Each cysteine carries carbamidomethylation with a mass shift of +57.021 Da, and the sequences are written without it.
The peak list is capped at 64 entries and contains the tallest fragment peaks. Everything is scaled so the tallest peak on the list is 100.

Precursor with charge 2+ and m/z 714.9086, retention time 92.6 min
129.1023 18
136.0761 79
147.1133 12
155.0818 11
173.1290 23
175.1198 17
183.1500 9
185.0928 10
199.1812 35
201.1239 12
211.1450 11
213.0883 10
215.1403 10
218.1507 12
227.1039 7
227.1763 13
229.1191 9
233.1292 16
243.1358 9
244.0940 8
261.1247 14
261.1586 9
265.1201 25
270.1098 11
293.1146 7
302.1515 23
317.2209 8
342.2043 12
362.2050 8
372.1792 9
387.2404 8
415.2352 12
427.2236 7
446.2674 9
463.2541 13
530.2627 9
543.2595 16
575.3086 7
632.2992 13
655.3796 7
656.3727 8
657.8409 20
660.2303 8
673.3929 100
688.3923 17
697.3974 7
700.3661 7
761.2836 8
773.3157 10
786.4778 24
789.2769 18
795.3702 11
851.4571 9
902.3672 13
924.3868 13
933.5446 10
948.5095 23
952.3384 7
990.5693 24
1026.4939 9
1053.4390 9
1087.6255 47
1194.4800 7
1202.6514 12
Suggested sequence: ILDPGFLPLTTNK
Chance of being right: 99%
Modified residues: none | Formula: C67H109N15O19 | Mass error: +0.2 ppm | Residues the ladder does not order: P8-L9
Fragment ions:
129.1023 18 y_1-18
136.0761 79 unassigned
147.1133 12 y_1
155.0818 11 unassigned
173.1290 23 unassigned
175.1198 17 unassigned
183.1500 9 unassigned
185.0928 10 unassigned
199.1812 35 a_2
201.1239 12 unassigned
211.1450 11 unassigned
213.0883 10 unassigned
215.1403 10 unassigned
218.1507 12 unassigned
227.1039 7 unassigned
227.1763 13 b_2
229.1191 9 unassigned
233.1292 16 unassigned
243.1358 9 unassigned
244.0940 8 unassigned
261.1247 14 unassigned
261.1586 9 y_2
265.1201 25 unassigned
270.1098 11 int. DPG
293.1146 7 unassigned
302.1515 23 int. PGF
317.2209 8 unassigned
342.2043 12 b_3
362.2050 8 y_3
372.1792 9 unassigned
387.2404 8 unassigned
415.2352 12 int. PGFL
427.2236 7 unassigned
446.2674 9 unassigned
463.2541 13 y_4
530.2627 9 unassigned
543.2595 16 unassigned
575.3086 7 unassigned
632.2992 13 unassigned
655.3796 7 y_6-18
656.3727 8 y_6-17
657.8409 20 unassigned
660.2303 8 unassigned
673.3929 100 y_6
688.3923 17 unassigned
697.3974 7 unassigned
700.3661 7 unassigned
761.2836 8 unassigned
773.3157 10 unassigned
786.4778 24 y_7
789.2769 18 unassigned
795.3702 11 unassigned
851.4571 9 unassigned
902.3672 13 unassigned
924.3868 13 unassigned
933.5446 10 y_8
948.5095 23 unassigned
952.3384 7 unassigned
990.5693 24 y_9
1026.4939 9 unassigned
1053.4390 9 unassigned
1087.6255 47 y_10
1194.4800 7 unassigned
1202.6514 12 y_11
Further peaks fit a co-eluting peptide: YEEDDHYLEPYIEEVAK [z=3] - y_2 218.1507, b_2 293.1146, y_3 317.2209, y_4 446.2674, y_5 575.3086, y_6 688.3923, b_6 789.2769, y_7 851.4571, y_8 948.5095, b_7 952.3384

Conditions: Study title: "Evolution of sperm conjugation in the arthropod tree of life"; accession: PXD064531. The sample: organism: Cuerna striata; material: spermatostyles (pooled from several males); extract: SDS-PAGE gel slice, in-gel tryptic digest; fraction: gel slice 4. Digestion: trypsin. The mass spectrometer was Orbitrap Fusion Lumos.